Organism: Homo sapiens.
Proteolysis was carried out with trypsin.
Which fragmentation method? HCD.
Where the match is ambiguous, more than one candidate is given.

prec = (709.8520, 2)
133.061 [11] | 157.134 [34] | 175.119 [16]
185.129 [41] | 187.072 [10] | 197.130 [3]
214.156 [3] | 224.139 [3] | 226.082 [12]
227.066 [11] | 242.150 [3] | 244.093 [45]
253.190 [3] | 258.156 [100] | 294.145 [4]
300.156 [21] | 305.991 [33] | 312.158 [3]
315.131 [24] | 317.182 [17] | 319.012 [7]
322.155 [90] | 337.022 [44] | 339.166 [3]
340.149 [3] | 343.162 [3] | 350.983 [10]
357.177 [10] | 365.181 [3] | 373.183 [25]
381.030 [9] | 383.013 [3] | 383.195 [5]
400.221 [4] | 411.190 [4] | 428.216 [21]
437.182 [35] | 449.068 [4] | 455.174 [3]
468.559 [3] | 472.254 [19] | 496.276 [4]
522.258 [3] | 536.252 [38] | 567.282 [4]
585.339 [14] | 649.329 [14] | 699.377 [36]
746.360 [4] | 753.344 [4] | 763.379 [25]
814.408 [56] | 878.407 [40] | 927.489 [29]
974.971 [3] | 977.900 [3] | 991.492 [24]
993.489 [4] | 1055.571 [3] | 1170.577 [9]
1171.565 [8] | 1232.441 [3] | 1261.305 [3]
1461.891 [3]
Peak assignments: 258.16 -> y2-CH4SO, 322.16 -> y2, 814.41 -> y7-CH4SO, 244.09 -> DQ internal, 185.13 -> b2, 878.41 -> y7, 536.25 -> y4, 699.38 -> y6-CH4SO, 437.18 -> y3, 157.13 -> a2, 927.49 -> y8-CH4SO, 763.38 -> y6, 373.18 -> y3-CH4SO, 315.13 -> ADQ internal, 991.49 -> y8, 300.16 -> b3, 428.22 -> b4, 472.25 -> y4-CH4SO, 175.12 -> y1, 649.33 -> y5, 585.34 -> y5-CH4SO, 357.18 -> DQL internal, 187.07 -> AD internal, 1170.58 -> y10-CH4SO, 753.34 -> b7-NH3, 411.19 -> b4-NH3, 400.22 -> a4, 214.16 -> QL-CO internal, 343.16 -> LDN internal, 242.15 -> QL internal
Peptide call: IADQLDNIVDM[Oxidation]R [99%]
Modifications: oxidation on M11
Formula: C58H99N17O22S
Calculated mass: 1417.6871 Da
Precursor error: +1.6 ppm
Intensity explained: 77%
Species: Homo sapiens
Neutral mass: 1417.689 Da
Residues whose order the peaks leave open: I1-A2